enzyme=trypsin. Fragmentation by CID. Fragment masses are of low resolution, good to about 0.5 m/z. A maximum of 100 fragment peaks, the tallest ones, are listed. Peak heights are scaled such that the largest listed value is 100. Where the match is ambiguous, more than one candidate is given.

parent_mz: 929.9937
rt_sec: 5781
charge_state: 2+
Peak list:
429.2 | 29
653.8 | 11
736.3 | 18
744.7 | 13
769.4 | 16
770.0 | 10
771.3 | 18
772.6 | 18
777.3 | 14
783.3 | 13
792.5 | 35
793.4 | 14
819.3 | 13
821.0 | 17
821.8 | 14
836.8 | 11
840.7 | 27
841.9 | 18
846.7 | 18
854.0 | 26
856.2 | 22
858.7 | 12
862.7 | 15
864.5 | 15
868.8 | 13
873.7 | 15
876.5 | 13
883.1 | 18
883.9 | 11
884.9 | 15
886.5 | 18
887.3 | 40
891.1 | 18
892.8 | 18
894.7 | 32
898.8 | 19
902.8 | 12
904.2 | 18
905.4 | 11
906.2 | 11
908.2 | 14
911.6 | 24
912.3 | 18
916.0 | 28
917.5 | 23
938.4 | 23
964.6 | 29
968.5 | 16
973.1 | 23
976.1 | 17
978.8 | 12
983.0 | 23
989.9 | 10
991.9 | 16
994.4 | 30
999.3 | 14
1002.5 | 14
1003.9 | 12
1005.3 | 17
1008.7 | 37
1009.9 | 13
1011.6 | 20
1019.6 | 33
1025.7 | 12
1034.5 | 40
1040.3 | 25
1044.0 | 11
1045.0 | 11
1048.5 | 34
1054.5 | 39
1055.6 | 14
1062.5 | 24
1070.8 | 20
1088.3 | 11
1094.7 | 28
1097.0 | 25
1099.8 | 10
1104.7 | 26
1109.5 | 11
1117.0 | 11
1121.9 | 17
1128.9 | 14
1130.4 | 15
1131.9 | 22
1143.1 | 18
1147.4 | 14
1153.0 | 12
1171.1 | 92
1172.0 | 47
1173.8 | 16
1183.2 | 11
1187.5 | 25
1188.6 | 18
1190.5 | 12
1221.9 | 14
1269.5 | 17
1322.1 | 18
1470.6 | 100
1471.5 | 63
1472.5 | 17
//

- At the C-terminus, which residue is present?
  K, lysine.

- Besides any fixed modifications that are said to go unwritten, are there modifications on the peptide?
  Modifications to report: none.

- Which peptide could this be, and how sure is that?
  FQIPSVFTVCVSYLQK
P(correct): 95%

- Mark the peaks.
  - 1040.3: y9
- 1187.5: y10
- 1470.6: y13
- 792.5: y14^2
- 819.3: b7
- 1019.6: b9
- 1002.5: b9-NH3
- 1188.6: y10+i

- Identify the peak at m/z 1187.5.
  The peak at m/z 1187.5 belongs to y10, i.e. the last 10 residues (FTVCVSYLQK), charge 1+.

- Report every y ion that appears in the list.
  y9, y10, y13 and y14.

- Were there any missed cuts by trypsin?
  The peptide contains none.

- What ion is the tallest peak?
  The peak at m/z 1470.6 is the ion y13, which here means the last 13 residues (PSVFTVCVSYLQK), charge 1+.